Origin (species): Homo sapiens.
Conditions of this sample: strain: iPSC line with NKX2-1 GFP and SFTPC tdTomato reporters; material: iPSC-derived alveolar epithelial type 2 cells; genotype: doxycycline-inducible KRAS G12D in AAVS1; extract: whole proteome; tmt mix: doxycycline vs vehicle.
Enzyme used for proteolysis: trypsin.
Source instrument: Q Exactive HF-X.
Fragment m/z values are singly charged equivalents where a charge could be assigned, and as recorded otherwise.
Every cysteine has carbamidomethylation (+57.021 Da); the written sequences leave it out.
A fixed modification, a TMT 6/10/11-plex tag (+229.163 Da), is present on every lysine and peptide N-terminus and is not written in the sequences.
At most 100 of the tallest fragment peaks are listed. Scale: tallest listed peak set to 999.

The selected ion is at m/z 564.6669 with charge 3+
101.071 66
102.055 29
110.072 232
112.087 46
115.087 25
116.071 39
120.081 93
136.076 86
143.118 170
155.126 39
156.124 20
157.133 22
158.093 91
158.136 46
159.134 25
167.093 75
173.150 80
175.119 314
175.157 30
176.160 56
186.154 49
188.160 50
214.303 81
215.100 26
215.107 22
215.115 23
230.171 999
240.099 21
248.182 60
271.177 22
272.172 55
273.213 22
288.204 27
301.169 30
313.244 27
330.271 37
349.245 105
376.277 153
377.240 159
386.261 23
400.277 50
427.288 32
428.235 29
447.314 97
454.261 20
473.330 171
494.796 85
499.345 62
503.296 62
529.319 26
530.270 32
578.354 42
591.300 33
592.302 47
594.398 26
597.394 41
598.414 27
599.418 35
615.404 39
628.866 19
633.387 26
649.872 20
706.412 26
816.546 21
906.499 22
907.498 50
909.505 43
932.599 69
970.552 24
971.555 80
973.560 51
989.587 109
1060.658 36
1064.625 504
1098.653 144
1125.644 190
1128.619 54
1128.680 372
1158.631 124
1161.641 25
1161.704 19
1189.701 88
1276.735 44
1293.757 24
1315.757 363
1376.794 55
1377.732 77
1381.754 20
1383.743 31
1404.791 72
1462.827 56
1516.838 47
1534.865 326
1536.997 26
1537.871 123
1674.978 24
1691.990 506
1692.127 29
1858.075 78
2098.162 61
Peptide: FPTKQESQLR
Estimated probability: 99%
Modifications: only the fixed ones | Calculated mass: 1690.9772 Da | Share of listed intensity explained: 38% | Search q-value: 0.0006 | Observed mass: 1690.979 Da | Residues the ladder does not order: P2-K4
Interpreted peaks: 230.171 [tag ion], 1691.990 [parent], 1315.757 [y9], 175.119 [y1], 377.240 [b1], 349.245 [a1], 120.081 [immonium F], 158.093 [y1-NH3], 1189.701 [b6], 1404.791 [b8], 932.599 [b4], 101.071 [immonium Q], 503.296 [y4], 1376.794 [a8], 112.087 [immonium R-NH3], 1276.735 [b7], 1060.658 [b5], 102.055 [immonium E], 288.204 [y2], 271.177 [y2-NH3], 649.872 [y9-NH3(2+)], 1161.704 [a6]